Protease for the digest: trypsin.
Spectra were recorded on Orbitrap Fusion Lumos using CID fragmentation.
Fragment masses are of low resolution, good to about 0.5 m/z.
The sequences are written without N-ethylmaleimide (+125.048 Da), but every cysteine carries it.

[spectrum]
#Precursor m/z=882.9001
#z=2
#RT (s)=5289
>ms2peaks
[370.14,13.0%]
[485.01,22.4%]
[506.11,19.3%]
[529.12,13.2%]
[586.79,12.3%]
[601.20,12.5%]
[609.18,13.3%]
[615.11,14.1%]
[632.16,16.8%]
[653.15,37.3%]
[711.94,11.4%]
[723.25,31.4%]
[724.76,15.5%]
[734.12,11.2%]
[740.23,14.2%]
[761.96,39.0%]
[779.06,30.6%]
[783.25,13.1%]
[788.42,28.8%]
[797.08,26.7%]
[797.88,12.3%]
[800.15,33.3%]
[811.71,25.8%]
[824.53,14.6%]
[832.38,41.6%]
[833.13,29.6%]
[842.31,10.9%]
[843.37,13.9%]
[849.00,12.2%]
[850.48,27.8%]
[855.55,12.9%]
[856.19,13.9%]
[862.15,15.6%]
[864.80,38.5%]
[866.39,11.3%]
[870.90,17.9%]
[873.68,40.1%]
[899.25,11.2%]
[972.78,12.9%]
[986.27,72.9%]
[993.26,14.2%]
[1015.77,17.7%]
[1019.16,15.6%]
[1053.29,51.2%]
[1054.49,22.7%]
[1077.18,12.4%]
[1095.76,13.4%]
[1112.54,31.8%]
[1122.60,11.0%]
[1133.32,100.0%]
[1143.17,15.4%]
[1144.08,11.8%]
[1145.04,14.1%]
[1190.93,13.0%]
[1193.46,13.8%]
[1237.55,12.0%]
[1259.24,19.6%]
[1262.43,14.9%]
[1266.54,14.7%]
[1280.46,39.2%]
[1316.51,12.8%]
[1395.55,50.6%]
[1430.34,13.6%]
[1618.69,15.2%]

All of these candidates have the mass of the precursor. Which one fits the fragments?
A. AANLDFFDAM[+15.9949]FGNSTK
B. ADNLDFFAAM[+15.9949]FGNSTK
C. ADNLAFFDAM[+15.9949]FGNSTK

A, namely AANLDFFDAM[+15.9949]FGNSTK. For the b and y ions, the match counts are 18 for A, 10 for B and 15 for C.

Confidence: 0.99
Fragment matches:
370.14 → b4
485.01 → b5
506.11 → y5
615.11 → b6-NH3
632.16 → b6
653.15 → y6
779.06 → b7
783.25 → y7-NH3
800.15 → y7
811.71 → y14++
873.68 → parent-H2O++
986.27 → y9
1112.54 → b10
1133.32 → y10
1259.24 → b11
1262.43 → y11-H2O
1280.46 → y11
1316.51 → b12
1395.55 → y12
1430.34 → b13
1618.69 → b15